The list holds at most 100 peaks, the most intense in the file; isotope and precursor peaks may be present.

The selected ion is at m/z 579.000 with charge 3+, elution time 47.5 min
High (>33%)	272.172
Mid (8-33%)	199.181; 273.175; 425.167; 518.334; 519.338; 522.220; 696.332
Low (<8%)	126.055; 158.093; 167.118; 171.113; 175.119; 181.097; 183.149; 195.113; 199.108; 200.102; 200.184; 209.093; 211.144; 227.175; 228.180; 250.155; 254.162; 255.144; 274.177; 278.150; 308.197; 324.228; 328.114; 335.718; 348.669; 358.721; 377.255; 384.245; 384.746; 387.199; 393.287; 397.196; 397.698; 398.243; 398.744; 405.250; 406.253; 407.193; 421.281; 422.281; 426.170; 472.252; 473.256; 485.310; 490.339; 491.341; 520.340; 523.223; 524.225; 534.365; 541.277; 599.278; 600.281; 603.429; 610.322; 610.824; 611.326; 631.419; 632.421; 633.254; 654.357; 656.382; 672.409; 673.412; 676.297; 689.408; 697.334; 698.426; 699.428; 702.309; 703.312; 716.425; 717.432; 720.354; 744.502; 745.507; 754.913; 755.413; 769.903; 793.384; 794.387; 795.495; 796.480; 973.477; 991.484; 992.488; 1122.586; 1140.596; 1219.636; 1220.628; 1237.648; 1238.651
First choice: ILPPPLIPTPPPDDPR, 99%
Modifications: none; Taxon: Homo sapiens; Measured neutral mass: 1733.978 Da
Ions assigned: 158.093 -> y1-NH3+ | 167.118 -> internal PP-CO | 171.113 -> internal PT-CO | 175.119 -> y1+ | 181.097 -> internal PT-H2O | 183.149 -> internal LP-CO | 195.113 -> internal PP | 199.108 -> internal PT | 199.181 -> a2+ | 200.184 -> a2+ M+1 | 211.144 -> internal LP | 227.175 -> b2+ | 228.180 -> b2+ M+1 | 254.162 -> y2-H2O+ | 255.144 -> y2-NH3+ | 272.172 -> y2+ | 273.175 -> y2+ M+1 | 274.177 -> y2+ M+2 | 308.197 -> internal LPP | 324.228 -> b3+ | 328.114 -> internal PDD | 348.669 -> y6++ | 387.199 -> y3+ | 393.287 -> a4+ | 397.196 -> y7++ | 397.698 -> y7++ M+1 | 405.250 -> internal LPPP | 406.253 -> internal LPPP M+1 | 407.193 -> internal PPPD | 421.281 -> b4+ | 422.281 -> b4+ M+1 | 425.167 -> internal PPDD | 426.170 -> internal PPDD M+1 | 490.339 -> a5+ | 491.341 -> a5+ M+1 | 518.334 -> b5+ | 519.338 -> b5+ M+1 | 520.340 -> b5+ M+2 | 522.220 -> internal PPPDD | 523.223 -> internal PPPDD M+1 | 524.225 -> internal PPPDD M+2 | 599.278 -> y5+ | 600.281 -> y5+ M+1 | 631.419 -> b6+ | 632.421 -> b6+ M+1 | 696.332 -> y6+ | 697.334 -> y6+ M+1 | 744.502 -> b7+ | 745.507 -> b7+ M+1 | 754.913 -> y14++ | 755.413 -> y14++ M+1 | 793.384 -> y7+ | 794.387 -> y7+ M+1 | 973.477 -> y9-H2O+ | 991.484 -> y9+ | 992.488 -> y9+ M+1

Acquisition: The sample was prepared from Homo sapiens. Method used for fragmentation: HCD.